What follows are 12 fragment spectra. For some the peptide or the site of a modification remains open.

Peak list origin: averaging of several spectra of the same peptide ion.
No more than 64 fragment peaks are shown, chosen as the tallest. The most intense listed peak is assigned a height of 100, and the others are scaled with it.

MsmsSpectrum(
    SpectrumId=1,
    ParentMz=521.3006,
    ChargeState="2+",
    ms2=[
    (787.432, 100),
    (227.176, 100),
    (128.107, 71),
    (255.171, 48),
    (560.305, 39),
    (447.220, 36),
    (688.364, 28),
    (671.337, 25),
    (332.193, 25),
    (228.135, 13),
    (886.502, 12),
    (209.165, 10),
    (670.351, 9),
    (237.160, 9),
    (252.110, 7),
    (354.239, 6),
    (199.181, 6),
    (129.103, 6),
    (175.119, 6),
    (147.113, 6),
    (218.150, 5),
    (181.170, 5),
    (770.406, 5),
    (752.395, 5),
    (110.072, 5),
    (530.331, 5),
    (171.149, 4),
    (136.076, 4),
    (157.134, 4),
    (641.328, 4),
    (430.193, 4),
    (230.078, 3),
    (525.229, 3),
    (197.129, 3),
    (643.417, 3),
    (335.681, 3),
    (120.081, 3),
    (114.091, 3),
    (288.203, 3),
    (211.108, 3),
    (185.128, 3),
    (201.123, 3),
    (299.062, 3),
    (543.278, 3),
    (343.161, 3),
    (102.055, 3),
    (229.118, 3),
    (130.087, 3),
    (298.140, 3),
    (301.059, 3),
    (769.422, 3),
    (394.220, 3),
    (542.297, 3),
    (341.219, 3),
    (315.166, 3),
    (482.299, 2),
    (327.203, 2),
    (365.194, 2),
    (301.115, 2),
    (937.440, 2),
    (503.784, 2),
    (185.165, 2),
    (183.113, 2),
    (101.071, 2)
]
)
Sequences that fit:
  (ac)-LVVQIDNAK	0.99
Modified residues: acetylation on the N-terminus | Formula: C46H80N12O15 | Monoisotopic mass: 1040.5866 Da
Fragment matches:
Q immonium	101.071
a1	128.107
y1-H2O	129.103
y1-NH3	130.087
y1	147.113
y2-NH3	201.123
y2	218.150
a2	227.176
int VQ	228.135
int ID	229.118
int DN	230.078
b2-H2O	237.160
b2	255.171
int DNA	301.115
y3-NH3	315.166
int VVQ	327.203
y3	332.193
y6-H2O²⁺	335.681
int VQI	341.219
int IDN	343.161
b3	354.239
y7²⁺	394.220
y4-NH3	430.193
y4	447.220
b4	482.299
y5-H2O	542.297
y5-NH3	543.278
y5	560.305
y6-H2O	670.351
y6-NH3	671.337
y6	688.364
y7-H2O	769.422
y7-NH3	770.406
y7	787.432
y8	886.502

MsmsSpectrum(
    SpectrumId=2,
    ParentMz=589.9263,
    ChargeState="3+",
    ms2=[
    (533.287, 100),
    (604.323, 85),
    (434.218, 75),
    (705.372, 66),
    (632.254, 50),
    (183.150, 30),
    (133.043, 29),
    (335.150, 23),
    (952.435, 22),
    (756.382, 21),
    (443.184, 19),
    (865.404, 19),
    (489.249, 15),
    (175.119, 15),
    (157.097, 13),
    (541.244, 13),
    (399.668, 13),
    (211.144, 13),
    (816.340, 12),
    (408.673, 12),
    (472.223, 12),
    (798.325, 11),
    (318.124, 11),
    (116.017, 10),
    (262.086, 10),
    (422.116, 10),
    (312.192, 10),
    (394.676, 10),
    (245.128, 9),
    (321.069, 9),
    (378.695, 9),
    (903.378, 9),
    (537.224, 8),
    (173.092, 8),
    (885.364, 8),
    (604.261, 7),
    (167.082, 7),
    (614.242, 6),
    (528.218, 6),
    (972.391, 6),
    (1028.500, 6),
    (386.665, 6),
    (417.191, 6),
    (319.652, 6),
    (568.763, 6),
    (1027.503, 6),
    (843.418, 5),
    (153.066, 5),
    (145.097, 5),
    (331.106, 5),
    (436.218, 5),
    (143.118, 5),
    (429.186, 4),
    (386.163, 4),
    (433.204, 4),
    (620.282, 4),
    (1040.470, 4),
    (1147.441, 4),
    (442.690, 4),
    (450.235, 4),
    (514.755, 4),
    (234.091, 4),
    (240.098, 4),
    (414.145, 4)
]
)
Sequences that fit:
  PITC(cam)C(cam)PSSC(cam)TAVVC(cam)R	0.99
Modified residues: carbamidomethylation on C4, carbamidomethylation on C5, carbamidomethylation on C9 and carbamidomethylation on C14 | Formula: C69H118N22O24S4 | Monoisotopic mass: 1766.7572 Da
Fragment matches:
C(cam) immonium	133.043
int TA-CO	145.097
int TA	173.092
y1	175.119
a2	183.150
b2	211.144
int TC(cam)-CO	234.091
int TC(cam)	262.086
b3	312.192
y2-NH3	318.124
int C(cam)C(cam)	321.069
y2	335.150
y3-NH3	417.191
int TC(cam)C(cam)	422.116
y7²⁺	433.204
y3	434.218
b4	472.223
y4	533.287
y10²⁺	568.763
a5	604.261
y5	604.323
b5-H2O	614.242
b5	632.254
y6	705.372
b7-H2O	798.325
b7	816.340
y7	865.404
b8-H2O	885.364
b8	903.378
y8	952.435

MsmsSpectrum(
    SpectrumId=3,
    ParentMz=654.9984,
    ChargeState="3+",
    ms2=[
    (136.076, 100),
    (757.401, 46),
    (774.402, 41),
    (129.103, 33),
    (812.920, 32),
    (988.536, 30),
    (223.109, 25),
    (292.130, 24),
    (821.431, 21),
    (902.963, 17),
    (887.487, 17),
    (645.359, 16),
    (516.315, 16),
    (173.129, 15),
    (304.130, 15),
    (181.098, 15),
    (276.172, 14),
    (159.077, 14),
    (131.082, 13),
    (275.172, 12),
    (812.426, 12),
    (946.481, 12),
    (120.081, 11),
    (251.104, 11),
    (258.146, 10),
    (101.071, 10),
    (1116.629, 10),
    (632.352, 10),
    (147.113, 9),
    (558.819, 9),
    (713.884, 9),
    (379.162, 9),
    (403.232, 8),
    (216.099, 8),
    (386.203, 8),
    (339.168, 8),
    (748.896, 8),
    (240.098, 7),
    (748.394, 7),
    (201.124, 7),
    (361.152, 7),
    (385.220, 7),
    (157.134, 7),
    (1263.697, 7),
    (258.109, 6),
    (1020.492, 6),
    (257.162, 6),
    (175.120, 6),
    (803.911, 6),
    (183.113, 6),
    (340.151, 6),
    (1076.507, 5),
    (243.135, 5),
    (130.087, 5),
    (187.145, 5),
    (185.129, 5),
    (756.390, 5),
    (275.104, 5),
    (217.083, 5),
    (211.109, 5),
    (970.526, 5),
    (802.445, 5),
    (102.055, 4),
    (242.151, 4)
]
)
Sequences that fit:
  ASYQSYFKTIEELQQK	0.99
Modified residues: none | Formula: C89H135N21O29 | Monoisotopic mass: 1961.9735 Da | From protein: Keratin, type I cuticular Ha3-I (KRT33A, O76009) | Position in protein: 101-116 | Protein's organism: Homo sapiens
Fragment matches:
Q immonium	101.071
E immonium	102.055
F immonium	120.081
y1-H2O	129.103
y1-NH3	130.087
a2	131.082
Y immonium	136.076
y1	147.113
b2	159.077
int QS	216.099
int SY-CO	223.109
int LQ	242.151
int IE	243.135
int SY	251.104
y2-H2O	257.162
y2-NH3	258.146
y2	275.172
int FK	276.172
int YQ	292.130
b3-H2O	304.130
int SYQ-H2O	361.152
int SYQ	379.162
y3-H2O	385.220
y3-NH3	386.203
y3	403.232
y4	516.315
y9²⁺	558.819
y10²⁺	632.352
y5	645.359
y11²⁺	713.884
y12-H2O²⁺	748.394
y12-H2O²⁺ isotope	748.896
y6-H2O	756.390
y12²⁺	757.401
y6	774.402
y13-H2O²⁺	812.426
y13-NH3²⁺	812.920
y13²⁺	821.431
y7	887.487
y14²⁺	902.963
y15²⁺	946.481
y8-H2O	970.526
y8	988.536
b9	1076.507
y9	1116.629
y10	1263.697

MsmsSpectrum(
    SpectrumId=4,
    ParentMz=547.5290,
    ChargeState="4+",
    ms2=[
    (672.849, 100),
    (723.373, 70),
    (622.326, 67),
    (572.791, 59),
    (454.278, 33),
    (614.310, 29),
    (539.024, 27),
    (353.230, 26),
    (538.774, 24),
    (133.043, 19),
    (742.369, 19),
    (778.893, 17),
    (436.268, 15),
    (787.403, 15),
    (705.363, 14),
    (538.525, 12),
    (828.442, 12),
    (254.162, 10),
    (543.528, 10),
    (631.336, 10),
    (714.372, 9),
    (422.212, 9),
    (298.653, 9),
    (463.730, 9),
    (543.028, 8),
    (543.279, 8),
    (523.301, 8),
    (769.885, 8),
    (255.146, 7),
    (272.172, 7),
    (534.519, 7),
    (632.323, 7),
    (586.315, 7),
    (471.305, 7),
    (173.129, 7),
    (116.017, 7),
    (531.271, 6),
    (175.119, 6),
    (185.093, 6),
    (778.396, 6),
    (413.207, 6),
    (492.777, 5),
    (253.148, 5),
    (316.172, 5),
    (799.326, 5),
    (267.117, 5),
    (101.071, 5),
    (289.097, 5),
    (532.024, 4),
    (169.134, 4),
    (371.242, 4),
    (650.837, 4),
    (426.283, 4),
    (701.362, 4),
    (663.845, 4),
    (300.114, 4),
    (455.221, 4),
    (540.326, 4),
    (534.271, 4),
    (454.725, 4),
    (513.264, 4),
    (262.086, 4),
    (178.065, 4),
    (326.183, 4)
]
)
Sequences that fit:
  RPVTC(cam)QTTVC(cam)RPVTC(cam)VPR	0.99
Modified residues: carbamidomethylation on C5, carbamidomethylation on C10 and carbamidomethylation on C15 | Formula: C89H155N31O27S3 | Monoisotopic mass: 2186.0871 Da
Fragment matches:
Q immonium	101.071
C(cam) immonium	133.043
y1	175.119
b2	254.162
y2-NH3	255.146
int TC(cam)	262.086
y2	272.172
int C(cam)Q	289.097
b5-H2O²⁺	298.653
b3	353.230
y3	371.242
b7-H2O²⁺	413.207
b7²⁺	422.212
a4	426.283
b4-H2O	436.268
b4	454.278
b8-H2O²⁺	463.730
y8²⁺	492.777
b9-H2O²⁺	513.264
y4	531.271
precursor-H2O⁴⁺	543.028
precursor-NH3⁴⁺	543.279
precursor-NH3⁴⁺ isotope	543.528
y9²⁺	572.791
a5	586.315
b5	614.310
y10²⁺	622.326
y5	632.323
y11-H2O²⁺	663.845
y11²⁺	672.849
a6	714.372
y12²⁺	723.373
b6	742.369
b13-NH3²⁺	769.885
b13²⁺	778.396
y13-NH3²⁺	778.893
y13²⁺	787.403
y7	828.442

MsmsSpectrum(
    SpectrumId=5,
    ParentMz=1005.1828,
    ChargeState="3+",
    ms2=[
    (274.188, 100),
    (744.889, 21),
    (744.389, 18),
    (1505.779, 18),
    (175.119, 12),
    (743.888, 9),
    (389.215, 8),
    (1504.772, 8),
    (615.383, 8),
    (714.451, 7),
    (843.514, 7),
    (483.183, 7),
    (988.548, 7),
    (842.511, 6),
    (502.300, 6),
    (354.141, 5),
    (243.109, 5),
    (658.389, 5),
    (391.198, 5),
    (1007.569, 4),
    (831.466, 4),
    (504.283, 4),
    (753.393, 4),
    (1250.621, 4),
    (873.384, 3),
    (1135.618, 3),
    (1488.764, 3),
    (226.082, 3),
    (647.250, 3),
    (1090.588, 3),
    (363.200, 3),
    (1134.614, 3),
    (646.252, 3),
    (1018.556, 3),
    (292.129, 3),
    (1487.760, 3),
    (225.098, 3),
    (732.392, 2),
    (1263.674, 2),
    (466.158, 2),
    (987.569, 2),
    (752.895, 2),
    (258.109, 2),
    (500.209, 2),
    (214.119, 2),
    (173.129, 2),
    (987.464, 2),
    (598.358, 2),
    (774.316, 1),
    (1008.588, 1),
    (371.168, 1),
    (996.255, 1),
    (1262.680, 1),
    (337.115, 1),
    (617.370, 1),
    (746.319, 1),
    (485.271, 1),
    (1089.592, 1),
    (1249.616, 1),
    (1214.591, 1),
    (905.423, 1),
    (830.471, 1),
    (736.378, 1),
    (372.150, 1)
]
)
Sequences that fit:
  E(pyro)SQLAEIRSDLERQNQEYQVLLDVR	0.90
Modified residues: cyclisation to pyroglutamate on E1 | Formula: C128H209N39O45 | Monoisotopic mass: 3012.5265 Da
Fragment matches:
y1	175.119
int QN	243.109
int QE	258.109
y2	274.188
int YQ	292.129
int NQE-H2O	354.141
int QNQ	371.168
int NQE	372.150
y3	389.215
int YQV	391.198
y4-NH3	485.271
int QNQE	500.209
y4	502.300
int YQVL	504.283
y5-NH3	598.358
y5	615.383
y6	714.451
y12-H2O²⁺	743.888
y12²⁺	752.895
y12²⁺ isotope	753.393
y7	842.511
y8-H2O	987.569
y8-NH3	988.548
y9	1134.614
y9 isotope	1135.618
y10	1262.680
y12-NH3	1487.760
y12-NH3 isotope	1488.764
y12	1504.772

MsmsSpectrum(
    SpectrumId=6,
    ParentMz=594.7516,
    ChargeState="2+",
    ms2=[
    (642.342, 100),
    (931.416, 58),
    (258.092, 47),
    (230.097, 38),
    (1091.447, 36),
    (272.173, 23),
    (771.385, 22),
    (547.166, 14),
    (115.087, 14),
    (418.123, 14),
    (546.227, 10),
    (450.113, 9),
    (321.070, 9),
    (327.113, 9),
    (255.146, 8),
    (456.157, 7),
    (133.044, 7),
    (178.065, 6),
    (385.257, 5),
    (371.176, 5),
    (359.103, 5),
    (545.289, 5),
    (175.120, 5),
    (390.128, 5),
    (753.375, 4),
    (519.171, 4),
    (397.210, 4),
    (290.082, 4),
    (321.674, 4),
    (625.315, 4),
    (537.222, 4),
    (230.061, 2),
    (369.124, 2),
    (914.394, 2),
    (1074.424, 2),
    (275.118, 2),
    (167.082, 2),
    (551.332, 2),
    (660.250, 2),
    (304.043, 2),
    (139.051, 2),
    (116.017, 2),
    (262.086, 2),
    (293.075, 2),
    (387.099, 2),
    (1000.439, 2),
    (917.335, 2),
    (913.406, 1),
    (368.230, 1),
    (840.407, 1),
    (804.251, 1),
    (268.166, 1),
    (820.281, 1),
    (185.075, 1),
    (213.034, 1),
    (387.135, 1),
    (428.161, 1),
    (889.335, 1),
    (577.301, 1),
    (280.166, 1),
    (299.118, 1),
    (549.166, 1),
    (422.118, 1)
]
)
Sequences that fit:
  PC(cam)C(cam)EPC(cam)LPR	0.99
Modified residues: carbamidomethylation on C2, carbamidomethylation on C3 and carbamidomethylation on C6 | Formula: C47H77N15O15S3 | Monoisotopic mass: 1187.4886 Da
Fragment matches:
C(cam) immonium	133.044
y1	175.120
a2	230.097
y2-NH3	255.146
b2	258.092
int C(cam)E-CO	262.086
y2	272.173
int C(cam)E	290.082
int C(cam)C(cam)-CO	293.075
int C(cam)C(cam)	321.070
y5²⁺	321.674
y3-NH3	368.230
int C(cam)EP-H2O	369.124
int PC(cam)L	371.176
y3	385.257
int C(cam)EP	387.135
a3	390.128
b3	418.123
int C(cam)C(cam)E	450.113
a4	519.171
y8-H2O²⁺	537.222
y4	545.289
y8²⁺	546.227
b4	547.166
y5-NH3	625.315
y5	642.342
y6-H2O	753.375
y6	771.385
b6	804.251
a7	889.335
y7-H2O	913.406
y7-NH3	914.394
b7	917.335
y7	931.416
y8-NH3	1074.424
y8	1091.447

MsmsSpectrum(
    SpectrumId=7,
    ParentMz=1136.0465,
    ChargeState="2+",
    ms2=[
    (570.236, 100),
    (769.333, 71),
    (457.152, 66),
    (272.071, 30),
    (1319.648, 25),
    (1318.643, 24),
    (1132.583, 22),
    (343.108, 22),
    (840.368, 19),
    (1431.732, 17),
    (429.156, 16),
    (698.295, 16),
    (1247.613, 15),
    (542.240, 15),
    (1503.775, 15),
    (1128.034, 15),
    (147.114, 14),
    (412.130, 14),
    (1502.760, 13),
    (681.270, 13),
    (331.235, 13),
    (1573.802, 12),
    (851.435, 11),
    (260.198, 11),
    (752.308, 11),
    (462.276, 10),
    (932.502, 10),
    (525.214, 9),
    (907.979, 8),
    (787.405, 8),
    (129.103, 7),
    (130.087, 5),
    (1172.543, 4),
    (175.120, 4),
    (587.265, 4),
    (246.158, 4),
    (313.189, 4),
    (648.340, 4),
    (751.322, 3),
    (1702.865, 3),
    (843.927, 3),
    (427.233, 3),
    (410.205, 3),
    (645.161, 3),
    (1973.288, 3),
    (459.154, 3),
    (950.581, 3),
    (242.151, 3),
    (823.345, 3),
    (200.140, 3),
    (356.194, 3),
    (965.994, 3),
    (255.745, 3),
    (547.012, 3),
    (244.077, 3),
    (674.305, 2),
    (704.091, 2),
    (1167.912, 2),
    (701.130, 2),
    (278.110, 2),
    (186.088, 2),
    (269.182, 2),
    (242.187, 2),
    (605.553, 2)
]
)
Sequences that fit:
  Q(pyro)C(cam)ANLQAAIADAEQRGEMALK	0.99
Modified residues: cyclisation to pyroglutamate on Q1 and carbamidomethylation on C2 | Formula: C93H155N29O33S2 | Monoisotopic mass: 2270.0784 Da
Fragment matches:
y1-H2O	129.103
y1-NH3	130.087
y1	147.114
int AN	186.088
int LQ	242.151
y2-H2O	242.187
a2	244.077
y2	260.198
b2	272.071
int LQA	313.189
y3	331.235
b3	343.108
int NLQ	356.194
int ANLQ	427.233
a4	429.156
b4	457.152
y4	462.276
a5	542.240
b5	570.236
y6	648.340
b6-NH3	681.270
b6	698.295
b7-H2O	751.322
b7-NH3	752.308
b7	769.333
y15²⁺	787.405
b8-NH3	823.345
b8	840.368
y16²⁺	851.435
y17²⁺	907.979
y8	932.502
y10	1132.583
y11	1247.613
y12	1318.643
y12 isotope	1319.648
y13	1431.732
y14	1502.760
y14 isotope	1503.775
y15	1573.802

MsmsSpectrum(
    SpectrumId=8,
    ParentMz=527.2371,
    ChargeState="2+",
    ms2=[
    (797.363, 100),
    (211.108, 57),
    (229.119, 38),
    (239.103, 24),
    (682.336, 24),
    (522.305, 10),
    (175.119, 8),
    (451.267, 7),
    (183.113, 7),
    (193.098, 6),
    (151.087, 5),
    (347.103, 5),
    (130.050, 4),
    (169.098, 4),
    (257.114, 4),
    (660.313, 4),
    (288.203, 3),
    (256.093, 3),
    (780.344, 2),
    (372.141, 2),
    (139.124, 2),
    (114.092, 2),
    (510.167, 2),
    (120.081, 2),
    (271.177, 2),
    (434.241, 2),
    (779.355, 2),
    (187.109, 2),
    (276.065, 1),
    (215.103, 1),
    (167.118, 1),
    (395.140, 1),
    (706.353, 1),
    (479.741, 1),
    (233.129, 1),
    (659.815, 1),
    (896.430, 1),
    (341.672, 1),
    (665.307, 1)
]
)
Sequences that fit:
  (ac)-DVDC(cam)AYLR	0.99
Modified residues: acetylation on the N-terminus and carbamidomethylation on C4 | Formula: C44H68N12O16S | Monoisotopic mass: 1052.4597 Da
Fragment matches:
a1	130.050
y1	175.119
int VD-CO	187.109
int VD	215.103
a2	229.119
b2-H2O	239.103
b2	257.114
y2-NH3	271.177
int DC(cam)	276.065
y2	288.203
y5²⁺	341.672
int DC(cam)A	347.103
b3	372.141
int C(cam)AY	395.140
y3-NH3	434.241
y3	451.267
int DC(cam)AY	510.167
y4	522.305
y5-NH3	665.307
y5	682.336
y6-H2O	779.355
y6	797.363
y7	896.430

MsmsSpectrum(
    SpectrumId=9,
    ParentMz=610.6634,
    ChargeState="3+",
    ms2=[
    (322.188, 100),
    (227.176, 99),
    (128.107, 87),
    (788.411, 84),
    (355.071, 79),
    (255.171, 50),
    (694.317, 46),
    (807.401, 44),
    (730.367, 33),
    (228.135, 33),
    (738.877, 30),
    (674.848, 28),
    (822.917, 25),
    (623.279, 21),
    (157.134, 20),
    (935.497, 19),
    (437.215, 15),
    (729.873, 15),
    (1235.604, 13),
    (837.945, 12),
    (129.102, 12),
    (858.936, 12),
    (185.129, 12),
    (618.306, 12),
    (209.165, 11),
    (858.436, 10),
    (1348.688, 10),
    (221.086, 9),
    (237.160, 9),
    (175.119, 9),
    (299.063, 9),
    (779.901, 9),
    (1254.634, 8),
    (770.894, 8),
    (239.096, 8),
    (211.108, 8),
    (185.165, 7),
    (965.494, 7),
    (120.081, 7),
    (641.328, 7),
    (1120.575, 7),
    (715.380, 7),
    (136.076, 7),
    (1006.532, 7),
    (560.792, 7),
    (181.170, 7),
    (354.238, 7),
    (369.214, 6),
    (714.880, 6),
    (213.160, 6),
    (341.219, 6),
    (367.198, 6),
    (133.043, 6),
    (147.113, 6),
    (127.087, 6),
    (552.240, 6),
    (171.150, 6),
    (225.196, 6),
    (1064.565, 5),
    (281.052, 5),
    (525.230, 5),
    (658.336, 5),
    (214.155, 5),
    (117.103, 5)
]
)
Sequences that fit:
  (ac)-LVVQIDNAKLAADDFR	0.99
Modified residues: acetylation on the N-terminus | Formula: C81H132N22O26 | Monoisotopic mass: 1828.9683 Da
Fragment matches:
F immonium	120.081
a1	128.107
int LA-CO	157.134
y1	175.119
int LA	185.129
a2	227.176
int VQ	228.135
b2-H2O	237.160
b2	255.171
y2	322.188
int VQI	341.219
b3	354.238
y3	437.215
y4	552.240
y10²⁺	560.792
y11²⁺	618.306
y5	623.279
y12²⁺	674.848
y6	694.317
y13-H2O²⁺	729.873
y13-NH3²⁺	730.367
y13²⁺	738.877
y14-NH3²⁺	779.901
y14²⁺	788.411
y7	807.401
y15²⁺	837.945
y8	935.497
y9	1006.532
y10	1120.575
y11	1235.604
y12	1348.688

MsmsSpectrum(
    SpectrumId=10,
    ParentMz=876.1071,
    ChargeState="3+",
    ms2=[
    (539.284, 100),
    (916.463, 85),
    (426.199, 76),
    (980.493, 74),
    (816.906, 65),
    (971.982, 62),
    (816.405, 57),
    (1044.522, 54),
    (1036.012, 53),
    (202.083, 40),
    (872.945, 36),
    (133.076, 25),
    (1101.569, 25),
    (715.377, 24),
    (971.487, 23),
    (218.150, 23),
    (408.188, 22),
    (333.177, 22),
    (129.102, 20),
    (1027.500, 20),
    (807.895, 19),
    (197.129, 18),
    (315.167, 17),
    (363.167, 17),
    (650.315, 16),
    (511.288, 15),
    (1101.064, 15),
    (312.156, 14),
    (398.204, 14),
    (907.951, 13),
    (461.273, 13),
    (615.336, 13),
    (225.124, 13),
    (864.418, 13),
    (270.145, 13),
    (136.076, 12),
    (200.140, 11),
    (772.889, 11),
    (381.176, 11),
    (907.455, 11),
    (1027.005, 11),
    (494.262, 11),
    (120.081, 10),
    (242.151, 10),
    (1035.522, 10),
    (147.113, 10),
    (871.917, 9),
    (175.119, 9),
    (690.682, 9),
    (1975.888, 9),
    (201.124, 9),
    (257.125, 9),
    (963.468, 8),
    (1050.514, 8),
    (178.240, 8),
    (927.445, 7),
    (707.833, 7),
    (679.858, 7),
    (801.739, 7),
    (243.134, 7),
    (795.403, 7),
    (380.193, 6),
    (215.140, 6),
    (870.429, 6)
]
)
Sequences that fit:
  Q(pyro)ISNLQQSISDAEQRGENALKDAK	0.99
Modified residues: cyclisation to pyroglutamate on Q1 | Formula: C108H180N34O42 | Monoisotopic mass: 2625.2994 Da | From protein: Keratin, type II cytoskeletal 1 (KRT1, P04264) | Position in protein: 418-441 | Protein's organism: Homo sapiens
Fragment matches:
y1-H2O	129.102
y1	147.113
a2	197.129
y2-H2O	200.140
y2-NH3	201.124
int SN	202.083
y2	218.150
b2	225.124
int LQ	242.151
int QQ	257.125
b3	312.156
y3-H2O	315.167
y3	333.177
a4	398.204
b4-H2O	408.188
b4	426.199
y4	461.273
a5	511.288
b5	539.284
y11²⁺	615.336
b6-NH3	650.315
y12²⁺	679.858
y13²⁺	715.377
y14²⁺	772.889
b7	795.403
y15-NH3²⁺	807.895
y15²⁺	816.405
y15²⁺ isotope	816.906
b8-H2O	864.418
precursor-NH3³⁺	870.429
y16²⁺	872.945
y17-H2O²⁺	907.455
y17-NH3²⁺	907.951
y17²⁺	916.463
y18-H2O²⁺	971.487
y18-NH3²⁺	971.982
y18²⁺	980.493
y19-H2O²⁺	1035.522
y19-NH3²⁺	1036.012
y19²⁺	1044.522
y20²⁺	1101.064
y20²⁺ isotope	1101.569

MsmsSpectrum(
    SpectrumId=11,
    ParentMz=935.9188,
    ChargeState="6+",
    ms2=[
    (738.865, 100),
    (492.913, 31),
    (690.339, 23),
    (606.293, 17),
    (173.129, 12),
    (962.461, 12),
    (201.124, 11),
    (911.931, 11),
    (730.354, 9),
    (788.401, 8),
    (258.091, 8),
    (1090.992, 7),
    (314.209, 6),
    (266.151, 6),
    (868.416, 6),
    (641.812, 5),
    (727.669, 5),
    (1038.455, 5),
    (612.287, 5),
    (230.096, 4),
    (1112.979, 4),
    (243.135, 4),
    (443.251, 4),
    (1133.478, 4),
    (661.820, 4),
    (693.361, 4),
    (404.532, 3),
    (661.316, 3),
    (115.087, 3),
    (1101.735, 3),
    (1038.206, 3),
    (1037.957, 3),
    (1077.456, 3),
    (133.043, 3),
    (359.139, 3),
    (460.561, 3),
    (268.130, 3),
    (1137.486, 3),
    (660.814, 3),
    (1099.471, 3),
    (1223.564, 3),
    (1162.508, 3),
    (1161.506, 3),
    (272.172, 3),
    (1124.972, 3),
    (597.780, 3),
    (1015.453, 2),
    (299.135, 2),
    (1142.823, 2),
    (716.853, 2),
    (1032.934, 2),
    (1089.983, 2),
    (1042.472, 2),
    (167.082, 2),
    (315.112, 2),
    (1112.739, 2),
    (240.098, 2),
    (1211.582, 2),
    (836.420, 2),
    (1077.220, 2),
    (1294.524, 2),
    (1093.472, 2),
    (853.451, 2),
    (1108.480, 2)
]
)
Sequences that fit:
  (ac)-SLLESEDC(cam)NLPSNPC(cam)ATTNAC(cam)SKPIGPC(cam)LSNPC(cam)TSC(cam)VPPAPC(cam)TPC(cam)APRPR	0.45
  SLLESEDC(cam)NLPSNPC(cam)ATTNAC(cam)SK(ac)PIGPC(cam)LSNPC(cam)TSC(cam)VPPAPC(cam)TPC(cam)APRPR	0.45
Localization is not certain.
From protein: Keratin, type I cuticular Ha1 (KRT31, Q15323) | Position in protein: 358-407 | Protein's organism: Homo sapiens
Fragment matches for the leading candidate:
C(cam) immonium	133.043
int LS-CO	173.129
int LS	201.124
int PC(cam)-CO	230.096
b2	243.135
int PC(cam)	258.091
int PPA	266.151
y2	272.172
int PSN	299.135
int GPC(cam)	315.112
int PC(cam)T	359.139
y10³⁺	404.532
int LLES	443.251
y12³⁺	460.561
y13³⁺	492.913
y10-NH3²⁺	597.780
y10²⁺	606.293
y11²⁺	641.812
y12²⁺	690.339
y19³⁺	727.669
y13-NH3²⁺	730.354
y13²⁺	738.865
y14²⁺	788.401
y7-NH3	836.420
y7	853.451
y15²⁺	868.416
y16²⁺	911.931
y17²⁺	962.461
y18²⁺	1042.472
y19²⁺	1090.992
y10	1211.582

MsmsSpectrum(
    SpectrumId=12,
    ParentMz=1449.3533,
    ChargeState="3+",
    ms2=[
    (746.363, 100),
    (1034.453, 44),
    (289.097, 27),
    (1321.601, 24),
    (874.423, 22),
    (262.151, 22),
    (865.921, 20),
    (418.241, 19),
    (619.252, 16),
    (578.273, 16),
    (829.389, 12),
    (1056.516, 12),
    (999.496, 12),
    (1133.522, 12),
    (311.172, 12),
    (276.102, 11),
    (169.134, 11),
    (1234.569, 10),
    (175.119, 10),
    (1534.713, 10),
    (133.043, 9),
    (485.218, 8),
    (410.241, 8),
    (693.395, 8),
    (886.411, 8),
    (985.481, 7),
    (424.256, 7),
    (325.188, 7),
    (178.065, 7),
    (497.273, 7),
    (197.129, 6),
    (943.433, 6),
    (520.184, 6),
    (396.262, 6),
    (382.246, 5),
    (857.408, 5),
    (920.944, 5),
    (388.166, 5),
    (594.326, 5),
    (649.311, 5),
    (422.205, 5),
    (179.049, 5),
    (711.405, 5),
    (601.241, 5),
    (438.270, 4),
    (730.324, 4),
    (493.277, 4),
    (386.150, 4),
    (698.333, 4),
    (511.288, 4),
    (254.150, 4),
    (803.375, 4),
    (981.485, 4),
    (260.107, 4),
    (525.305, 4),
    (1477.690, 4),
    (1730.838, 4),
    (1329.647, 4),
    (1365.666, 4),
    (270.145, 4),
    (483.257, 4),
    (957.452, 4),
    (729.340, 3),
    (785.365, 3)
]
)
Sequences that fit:
  VSSGC(cam)QPLGGISSVC(cam)QPVGGISTVC(cam)QPVGGVSTVC(cam)QPAC(cam)GVSR	0.90
Modified residues: carbamidomethylation on C5, carbamidomethylation on C15, carbamidomethylation on C25, carbamidomethylation on C35 and carbamidomethylation on C39 | Formula: C177H297N55O62S5 | Monoisotopic mass: 4345.0382 Da | From protein: Keratin-associated protein 11-1 (KRTAP11-1, Q8IUC1) | Position in protein: 107-149 | Protein's organism: Homo sapiens
Fragment matches:
C(cam) immonium	133.043
int PV-CO	169.134
y1	175.119
int PV	197.129
int PVG	254.150
int VC(cam)	260.107
y2	262.151
int C(cam)Q	289.097
int PVGG	311.172
int QPV	325.188
int C(cam)QP	386.150
int VC(cam)Q	388.166
int PVGGV	410.241
y4	418.241
int PVGGI	424.256
int PLGGI	438.270
int VC(cam)QP	485.218
int PVGGVS	497.273
int PVGGIS	511.288
int PLGGIS	525.305
y5	578.273
b6-H2O	601.241
b6	619.252
y6	649.311
y7-NH3	729.340
y7	746.363
b8	829.389
y17²⁺	865.921
y8	874.423
b9	886.411
y18-H2O²⁺	920.944
b10	943.433
y9	1034.453
b11	1056.516
y10	1133.522
y11	1234.569
y12	1321.601
b14	1329.647
y14	1477.690
y15	1534.713
y17	1730.838

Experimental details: The sample was taken from Homo sapiens. Fragmented by HCD.